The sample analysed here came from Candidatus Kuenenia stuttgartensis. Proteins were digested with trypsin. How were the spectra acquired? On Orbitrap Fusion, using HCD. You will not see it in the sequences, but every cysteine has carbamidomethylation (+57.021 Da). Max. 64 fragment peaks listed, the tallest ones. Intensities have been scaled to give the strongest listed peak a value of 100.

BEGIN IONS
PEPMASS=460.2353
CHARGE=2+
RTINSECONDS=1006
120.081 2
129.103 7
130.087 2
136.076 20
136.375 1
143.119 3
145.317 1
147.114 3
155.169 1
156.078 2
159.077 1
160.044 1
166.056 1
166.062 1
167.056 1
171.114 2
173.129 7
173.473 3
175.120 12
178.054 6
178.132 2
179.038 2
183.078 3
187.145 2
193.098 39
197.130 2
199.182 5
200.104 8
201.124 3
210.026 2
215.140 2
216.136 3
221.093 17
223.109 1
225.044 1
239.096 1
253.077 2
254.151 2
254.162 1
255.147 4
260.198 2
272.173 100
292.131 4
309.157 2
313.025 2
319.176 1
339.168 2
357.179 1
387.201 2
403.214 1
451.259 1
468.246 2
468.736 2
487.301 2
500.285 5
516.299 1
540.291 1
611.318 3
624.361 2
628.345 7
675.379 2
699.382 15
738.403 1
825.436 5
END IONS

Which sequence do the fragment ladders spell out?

For the precursor at m/z 460.2353 in charge state 2+, the neutral mass is 918.456 Da.

y series, C-terminal residue first, counted from water plus a proton (19.018):
y1 175.120: +156.102 = R
y2 272.173: +97.053 = P
y3 387.201: +115.028 = D
y4 500.285: +113.084 = L/I
y5 628.345: +128.060 = Q
y6 699.382: +71.037 = A
What remains between the final y ion and the whole peptide (MH+)? 220.08 = perhaps G + Y (order unknown)

b series read N-terminus first; origin at a proton (1.007):
b2 221.093: +220.086 = perhaps G + Y (order unknown)
b3 292.131: +71.038 = A

These singly charged ions give only part of the sequence: <220.086>AQLDPR. L = Leu or Ile.

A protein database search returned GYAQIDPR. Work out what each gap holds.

The gap of 220.086 is GY, calculated 220.085.
Total: 918.456 Da calculated, 918.456 Da from the precursor.

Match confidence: secure
Peak labels:
| m/z | ion |
|---|---|
| 175.120 | y1 |
| 272.173 | y2 |
| 387.201 | y3 |
| 500.285 | y4 |
| 628.345 | y5 |
| 699.382 | y6 |
| 221.093 | b2 |
| 292.131 | b3 |
| 254.162 | y2-H2O |
| 255.147 | y2-NH3 |
| 611.318 | y5-NH3 |
| 193.098 | a2 |
| 200.104 | AQ internal |
| 357.179 | QID internal |
| 136.076 | immonium Y |